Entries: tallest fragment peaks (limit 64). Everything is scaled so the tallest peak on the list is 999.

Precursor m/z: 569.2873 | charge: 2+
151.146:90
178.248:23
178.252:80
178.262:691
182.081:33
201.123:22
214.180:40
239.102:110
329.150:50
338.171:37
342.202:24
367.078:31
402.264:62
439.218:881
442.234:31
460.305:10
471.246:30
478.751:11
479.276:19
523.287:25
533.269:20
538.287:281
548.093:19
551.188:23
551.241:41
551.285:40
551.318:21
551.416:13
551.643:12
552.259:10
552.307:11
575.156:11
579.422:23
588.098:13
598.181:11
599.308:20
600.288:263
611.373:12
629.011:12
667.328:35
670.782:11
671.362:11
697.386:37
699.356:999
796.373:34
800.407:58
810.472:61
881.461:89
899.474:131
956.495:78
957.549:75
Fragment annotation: 182.081 = y1 +Y; 239.102 = y2 +G; 338.171 = y3 +V; 439.218 = y4 +T; 538.287 = y5 +V; 667.328 = y6 +E; 796.373 = y7 +E; 342.202 = b3 +DII; 471.246 = b4 +E; 600.288 = b5 +E; 699.356 = b6 +V; 800.407 = b7 +T; 899.474 = b8 +V; 956.495 = b9 +G; 881.461 = b8-H2O; 201.123 = a2; 671.362 = a6
ID: DIIEEVTVGY - 99%
Modifications: none
Calculated mass: 1136.5601 Da
Error: -0.1 ppm
Matched intensity: 65%
Bond coverage: 7 of 9
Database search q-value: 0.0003
Observed mass: 1136.560 Da
Residues the ladder does not order: D1-I3

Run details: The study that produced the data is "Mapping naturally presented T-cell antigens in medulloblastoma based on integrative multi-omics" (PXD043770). Source organism: Homo sapiens. Experimental condition: material: brain tumor tissue; clinical group: medulloblastoma; extract: HLA class I immunoprecipitation (W6/32). Protease treatment was omitted before the peptides were measured. The spectra come from Orbitrap Fusion Lumos, and fragmentation was by CID.